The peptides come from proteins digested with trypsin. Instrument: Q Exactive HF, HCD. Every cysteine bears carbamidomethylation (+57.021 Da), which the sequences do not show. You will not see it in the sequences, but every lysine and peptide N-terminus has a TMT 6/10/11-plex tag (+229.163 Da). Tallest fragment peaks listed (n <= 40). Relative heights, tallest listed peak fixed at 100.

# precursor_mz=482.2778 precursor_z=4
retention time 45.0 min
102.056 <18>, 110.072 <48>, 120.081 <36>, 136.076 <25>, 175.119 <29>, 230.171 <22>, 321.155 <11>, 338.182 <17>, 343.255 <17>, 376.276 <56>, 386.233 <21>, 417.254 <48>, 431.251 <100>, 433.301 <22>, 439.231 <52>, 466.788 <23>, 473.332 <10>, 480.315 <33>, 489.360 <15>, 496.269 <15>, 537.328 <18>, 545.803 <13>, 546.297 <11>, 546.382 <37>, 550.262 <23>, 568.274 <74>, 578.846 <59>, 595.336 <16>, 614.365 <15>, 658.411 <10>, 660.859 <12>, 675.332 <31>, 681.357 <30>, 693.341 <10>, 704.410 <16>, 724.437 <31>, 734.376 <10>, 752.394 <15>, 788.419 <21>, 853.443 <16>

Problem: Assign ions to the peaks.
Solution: y1 +R 175.119; y2 +Y 338.182; y3 +T 439.231; y4 +E 568.274; y5 +L 681.357; y6 +A 752.394; y7 +T 853.443; b1 +I 343.255; b2 +H 480.315; b4 +PF 724.437; b5²⁺ +H 431.251; b7²⁺ +VL 537.328; y2-NH3 321.155; y4-H2O 550.262; b8-H2O²⁺ 578.846; b9-H2O²⁺ 614.365; E immonium 102.056; H immonium 110.072; F immonium 120.081; Y immonium 136.076; intact tag 230.171

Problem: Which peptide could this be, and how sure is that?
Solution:
- IHPFHVLTALETYR (confidence 0.99)

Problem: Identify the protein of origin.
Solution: Ro60, Y RNA binding protein (Ro60, A0ABK0LK12), residues 340 to 353.

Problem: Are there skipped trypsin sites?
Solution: None present.